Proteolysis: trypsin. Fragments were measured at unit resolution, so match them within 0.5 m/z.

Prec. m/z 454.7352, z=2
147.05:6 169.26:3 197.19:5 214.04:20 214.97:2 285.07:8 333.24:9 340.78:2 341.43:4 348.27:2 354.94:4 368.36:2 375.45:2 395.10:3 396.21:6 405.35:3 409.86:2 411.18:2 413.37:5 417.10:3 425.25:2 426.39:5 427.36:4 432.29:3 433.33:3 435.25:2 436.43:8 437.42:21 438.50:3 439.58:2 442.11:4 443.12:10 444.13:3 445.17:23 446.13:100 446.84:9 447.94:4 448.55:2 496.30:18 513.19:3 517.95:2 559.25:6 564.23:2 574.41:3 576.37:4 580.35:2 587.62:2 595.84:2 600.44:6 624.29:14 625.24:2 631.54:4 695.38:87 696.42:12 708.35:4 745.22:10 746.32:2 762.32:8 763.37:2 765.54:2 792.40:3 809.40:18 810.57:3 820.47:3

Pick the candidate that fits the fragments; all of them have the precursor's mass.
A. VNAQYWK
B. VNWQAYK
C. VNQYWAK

A fits best. Matching the b and y ions to the spectrum gives 13 for A, 7 for B and 7 for C.

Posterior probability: 0.99
Peak labels:
147.05 y1
333.24 y2
496.30 y3
624.29 y4
695.38 y5
809.40 y6
214.04 b2
285.07 b3
576.37 b5
762.32 b6
792.40 y6-NH3
197.19 b2-NH3
396.21 b4-NH3
559.25 b5-NH3
446.13 parent-H2O++
625.24 y4 isotope
696.42 y5 isotope
763.37 b6 isotope
810.57 y6 isotope